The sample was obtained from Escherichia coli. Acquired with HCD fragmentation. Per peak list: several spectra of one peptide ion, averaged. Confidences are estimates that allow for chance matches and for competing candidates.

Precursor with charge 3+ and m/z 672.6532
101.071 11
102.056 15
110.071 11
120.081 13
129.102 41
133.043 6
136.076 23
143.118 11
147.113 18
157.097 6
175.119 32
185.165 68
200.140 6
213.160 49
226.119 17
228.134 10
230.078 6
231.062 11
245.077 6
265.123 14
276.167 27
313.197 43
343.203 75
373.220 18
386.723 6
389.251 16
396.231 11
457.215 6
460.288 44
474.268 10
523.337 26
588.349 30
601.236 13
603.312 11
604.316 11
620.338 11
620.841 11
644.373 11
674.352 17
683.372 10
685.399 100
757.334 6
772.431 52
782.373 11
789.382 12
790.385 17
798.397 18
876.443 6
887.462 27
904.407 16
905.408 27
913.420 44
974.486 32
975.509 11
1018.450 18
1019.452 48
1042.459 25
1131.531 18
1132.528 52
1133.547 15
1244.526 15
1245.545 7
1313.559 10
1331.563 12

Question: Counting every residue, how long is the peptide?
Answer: 18 amino acid residues.

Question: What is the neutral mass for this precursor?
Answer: Neutral mass = 3 × (m/z − 1.00728) = 2014.938 Da.

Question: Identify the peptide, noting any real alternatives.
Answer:
1) GVRPLC[Carbamidomethyl]DDESDSPQAITR, almost certain, 99%

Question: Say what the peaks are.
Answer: 685.399 (y6); 343.203 (y6++); 772.431 (y7); 460.288 (y4); 913.420 (b8); 313.197 (b3); 129.102 (a2); 974.486 (y9); 175.119 (y1); 588.349 (y5); 887.462 (y8); 276.167 (y2); 523.337 (b5); 1042.459 (b9); 798.397 (b7); 226.119 (int PQ); 389.251 (y3); 102.056 (immonium E); 1244.526 (b11); 601.236 (int PLC[Carbamidomethyl]DD); 1331.563 (b12); 231.062 (int DD); 101.071 (immonium Q); 1313.559 (b12-H2O); 683.372 (b6); 1245.545 (b11 isotope); 457.215 (b8++); 157.097 (b2); 245.077 (int DE); 133.043 (immonium C(cam)); 386.723 (y7++)

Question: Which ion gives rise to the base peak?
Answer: The ion at m/z 685.399 is y6, corresponding to the last 6 residues (PQAITR), charge 1+.

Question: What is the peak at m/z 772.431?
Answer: That's y7 at m/z 772.431, in other words the last 7 residues (SPQAITR), charge 1+.

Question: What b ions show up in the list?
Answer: b2, b3, b5, b6, b7, b8, b9, b11 and b12.

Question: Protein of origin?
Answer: Aerobic glycerol-3-phosphate dehydrogenase (glpD, P13035), residues 315 to 332.